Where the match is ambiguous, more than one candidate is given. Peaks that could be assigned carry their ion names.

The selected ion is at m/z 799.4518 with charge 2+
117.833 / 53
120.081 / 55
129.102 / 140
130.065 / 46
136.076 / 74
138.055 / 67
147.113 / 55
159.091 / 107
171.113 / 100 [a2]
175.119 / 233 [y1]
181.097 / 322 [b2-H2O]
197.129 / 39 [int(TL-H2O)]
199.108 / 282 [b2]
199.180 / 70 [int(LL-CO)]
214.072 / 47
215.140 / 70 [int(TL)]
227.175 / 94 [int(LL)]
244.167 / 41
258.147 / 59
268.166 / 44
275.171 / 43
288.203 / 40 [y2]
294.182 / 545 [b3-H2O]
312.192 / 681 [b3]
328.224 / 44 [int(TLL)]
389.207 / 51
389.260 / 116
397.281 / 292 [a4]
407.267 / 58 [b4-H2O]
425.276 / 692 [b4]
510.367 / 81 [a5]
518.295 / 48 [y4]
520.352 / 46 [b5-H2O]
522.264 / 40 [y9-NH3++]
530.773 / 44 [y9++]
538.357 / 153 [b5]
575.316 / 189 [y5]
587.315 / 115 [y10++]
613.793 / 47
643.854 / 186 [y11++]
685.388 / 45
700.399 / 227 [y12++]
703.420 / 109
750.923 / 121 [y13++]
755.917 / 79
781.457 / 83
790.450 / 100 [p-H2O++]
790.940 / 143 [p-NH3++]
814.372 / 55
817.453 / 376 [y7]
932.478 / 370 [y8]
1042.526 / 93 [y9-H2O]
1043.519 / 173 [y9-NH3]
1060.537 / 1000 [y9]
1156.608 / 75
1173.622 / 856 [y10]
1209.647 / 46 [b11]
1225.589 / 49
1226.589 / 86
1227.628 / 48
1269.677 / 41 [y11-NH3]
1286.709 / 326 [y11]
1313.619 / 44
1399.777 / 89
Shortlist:
1. PTLLIQDNKGETLR, confident
PTMs: none | Molecular formula: C69H120N20O23 | Monoisotopic mass: 1596.8835 Da | Error: +3.5 ppm | Intensity explained: 82% | Neutral mass: 1596.889 Da | Cleavage: one end was not made by the enzyme | Residues the ladder does not order: N8-K9

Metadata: The specimen is from Maribacter sp. MAR_2009_72. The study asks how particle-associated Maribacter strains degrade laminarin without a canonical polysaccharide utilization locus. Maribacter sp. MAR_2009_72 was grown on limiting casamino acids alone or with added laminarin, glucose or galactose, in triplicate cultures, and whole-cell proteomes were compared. Sample conditions: strain: MAR_2009_72 (DSM 29384); material: cells; medium: HaHa_100V with 0.3 g/L casamino acids; treatment: galactose; dose: 2 g/L; time: harvest at OD600 0.25. For digestion, trypsin was used. Data were collected with HCD fragmentation on Q Exactive HF.